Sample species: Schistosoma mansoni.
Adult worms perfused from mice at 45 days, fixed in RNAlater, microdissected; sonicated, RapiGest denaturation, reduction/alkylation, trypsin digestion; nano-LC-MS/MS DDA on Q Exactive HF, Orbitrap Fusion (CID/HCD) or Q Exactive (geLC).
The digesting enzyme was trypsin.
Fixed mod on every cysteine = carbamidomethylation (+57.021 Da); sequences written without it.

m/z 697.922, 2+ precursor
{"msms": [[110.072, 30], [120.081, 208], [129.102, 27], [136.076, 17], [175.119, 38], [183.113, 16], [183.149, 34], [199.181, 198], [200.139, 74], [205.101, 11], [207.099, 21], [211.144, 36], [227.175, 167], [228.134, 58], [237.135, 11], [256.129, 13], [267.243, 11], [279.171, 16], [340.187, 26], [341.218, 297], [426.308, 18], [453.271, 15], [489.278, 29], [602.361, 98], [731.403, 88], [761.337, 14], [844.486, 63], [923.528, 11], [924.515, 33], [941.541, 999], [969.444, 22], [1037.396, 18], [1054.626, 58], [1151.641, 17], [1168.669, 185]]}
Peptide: LINLPLELSNIR - 0.99
Elemental formula: C63H111N17O18 | Bonds covered: 8 of 11 | Protein: Ig-like domain-containing protein (A0A5K4F4X5) | Species: Schistosoma mansoni | Precursor neutral mass: 1393.829 Da
Explained peaks: y8 at 941.541 | b3 at 341.218 | a2 at 199.181 | y10 at 1168.669 | b2 at 227.175 | y5 at 602.361 | y6 at 731.403 | internal IN-CO at 200.139 | y7 at 844.486 | y9 at 1054.626 | internal IN at 228.134 | y1 at 175.119 | internal LP at 211.144 | internal LP-CO at 183.149 | y8-NH3 at 924.515 | y4 at 489.278 | internal PLE at 340.187 | y10-NH3 at 1151.641 | internal LPLE at 453.271 | y8-H2O at 923.528